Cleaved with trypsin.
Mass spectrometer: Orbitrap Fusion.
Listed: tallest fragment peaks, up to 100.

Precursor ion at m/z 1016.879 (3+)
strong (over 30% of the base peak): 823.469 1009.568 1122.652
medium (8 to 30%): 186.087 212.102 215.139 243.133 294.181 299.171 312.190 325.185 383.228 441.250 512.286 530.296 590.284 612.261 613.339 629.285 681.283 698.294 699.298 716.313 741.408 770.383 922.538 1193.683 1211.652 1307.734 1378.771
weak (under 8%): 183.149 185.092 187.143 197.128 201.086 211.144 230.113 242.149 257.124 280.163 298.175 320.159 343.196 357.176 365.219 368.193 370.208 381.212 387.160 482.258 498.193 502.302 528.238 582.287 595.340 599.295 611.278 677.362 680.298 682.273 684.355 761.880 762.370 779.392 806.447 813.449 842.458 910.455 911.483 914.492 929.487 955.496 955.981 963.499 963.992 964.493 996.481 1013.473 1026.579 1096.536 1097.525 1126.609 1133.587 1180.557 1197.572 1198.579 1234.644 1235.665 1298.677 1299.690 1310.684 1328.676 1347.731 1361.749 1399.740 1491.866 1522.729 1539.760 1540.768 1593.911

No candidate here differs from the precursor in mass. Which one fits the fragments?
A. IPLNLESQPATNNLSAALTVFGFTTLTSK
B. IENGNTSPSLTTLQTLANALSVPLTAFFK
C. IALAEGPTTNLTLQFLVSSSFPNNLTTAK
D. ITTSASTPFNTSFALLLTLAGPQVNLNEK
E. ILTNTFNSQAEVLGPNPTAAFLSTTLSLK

IENGNTSPSLTTLQTLANALSVPLTAFFK (B). The counts of b and y ions that match are 1 for A, 19 for B, 1 for C, 2 for D and 0 for E.

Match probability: 99%
Fragment annotation: y2+ +FK (294.18), y3+ +F (441.25), y4+ +A (512.29), y5+ +T (613.34), y7+ +PL (823.47), y8+ +V (922.54), y9+ +S (1009.57), y10+ +L (1122.65), y11+ +A (1193.68), y12+ +N (1307.73), y13+ +A (1378.77), y14+ +L (1491.87), b2+ +IE (243.13), b3+ +N (357.18), b5+ +GN (528.24), b6+ +T (629.29), b7+ +S (716.31), b10+ +PSL (1013.47), b13+ +TTL (1328.68), y7-NH3+ (806.45), y13-NH3+ (1361.75), b6-H2O+ (611.28), b6-NH3+ (612.26), b7-NH3+ (699.30), b11-H2O+ (1096.54), b12-H2O+ (1197.57), b15-H2O+ (1539.76), a2+ (215.14), int(PL-CO) (183.15), int(SP) (185.09), int(AN) (186.09), int(VP) (197.13), int(PL) (211.14), int(QT-H2O) (212.10), int(QT) (230.11), int(LQ) (242.15), int(ANA) (257.12), int(PSL-H2O) (280.16), int(PSL) (298.18), int(LAN) (299.17), int(PLT) (312.19), int(TAF) (320.16), int(TLQ-H2O) (325.19), int(TLQ) (343.20), int(LANA) (370.21), int(PLTA) (383.23), int(NGNT) (387.16), int(PLTAF) (530.30), int(PLTAFF) (677.36), b12-H2O+ M+1 (1198.58), b15-H2O+ M+1 (1540.77)